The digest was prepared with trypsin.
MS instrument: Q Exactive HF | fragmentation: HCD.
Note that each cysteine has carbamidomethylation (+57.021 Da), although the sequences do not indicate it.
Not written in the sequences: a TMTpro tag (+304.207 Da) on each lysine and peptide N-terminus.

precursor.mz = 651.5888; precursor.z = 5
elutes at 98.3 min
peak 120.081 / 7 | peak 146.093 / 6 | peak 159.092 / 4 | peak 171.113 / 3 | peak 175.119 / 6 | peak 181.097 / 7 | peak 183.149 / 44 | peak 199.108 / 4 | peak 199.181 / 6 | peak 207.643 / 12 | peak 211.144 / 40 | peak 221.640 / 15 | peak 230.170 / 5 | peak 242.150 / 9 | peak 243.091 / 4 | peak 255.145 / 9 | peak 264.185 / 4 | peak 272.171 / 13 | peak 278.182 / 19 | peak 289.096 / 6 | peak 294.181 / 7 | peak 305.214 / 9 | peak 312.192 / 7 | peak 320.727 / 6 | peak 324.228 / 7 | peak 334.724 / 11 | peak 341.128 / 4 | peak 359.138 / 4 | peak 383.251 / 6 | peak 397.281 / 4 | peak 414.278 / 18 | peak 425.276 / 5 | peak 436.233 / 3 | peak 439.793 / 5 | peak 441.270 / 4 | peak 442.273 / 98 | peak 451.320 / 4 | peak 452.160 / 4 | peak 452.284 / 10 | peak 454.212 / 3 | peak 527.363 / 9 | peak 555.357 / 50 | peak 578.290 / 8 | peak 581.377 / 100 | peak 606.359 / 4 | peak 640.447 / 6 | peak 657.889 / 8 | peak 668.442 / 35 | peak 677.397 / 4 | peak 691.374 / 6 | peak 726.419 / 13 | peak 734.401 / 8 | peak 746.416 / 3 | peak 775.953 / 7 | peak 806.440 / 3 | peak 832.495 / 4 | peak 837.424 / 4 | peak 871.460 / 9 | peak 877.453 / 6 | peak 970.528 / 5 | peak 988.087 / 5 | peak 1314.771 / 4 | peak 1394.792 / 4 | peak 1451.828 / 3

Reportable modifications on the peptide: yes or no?
No.

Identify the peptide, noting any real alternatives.
HLLPLIQCPTLIVHGEKDPLVPR
Estimated probability: 0.99

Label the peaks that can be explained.
y1 +R (175.119), y2 +P (272.171), y5 +PLV (581.377), y9 (1314.771), y9 2+ (657.889), y10 +H (1451.828), y10 2+ (726.419), y11 2+ +V (775.953), y12 2+ +I (832.495), y15 2+ +PTL (988.087), b1 +H (442.273), b1 2+ (221.640), b2 +L (555.357), b2 2+ (278.182), b3 +L (668.442), b3 2+ (334.724), b4 2+ +P (383.251), b5 2+ +L (439.793), y2-NH3 (255.145), a1 (414.278), a2 (527.363), a3 (640.447), int. PT-CO (171.113), int. PT-H2O (181.097), int. LP-CO (183.149), int. PT (199.108), int. LP (211.144), int. IQ (242.150), int. QC (289.096), int. PTL-H2O (294.181), int. PTL (312.192), int. LLP (324.228), int. CPT-H2O (341.128), int. CPT (359.138), int. PTLI (425.276), int. PLIQ (452.284), int. GEKD (734.401), whole tag (305.214)

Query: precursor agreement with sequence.
The m/z calculates to 651.5879, so the error is +1.4 ppm.

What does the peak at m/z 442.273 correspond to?
m/z 442.273, ion b1, the first residue (H), charge 1+.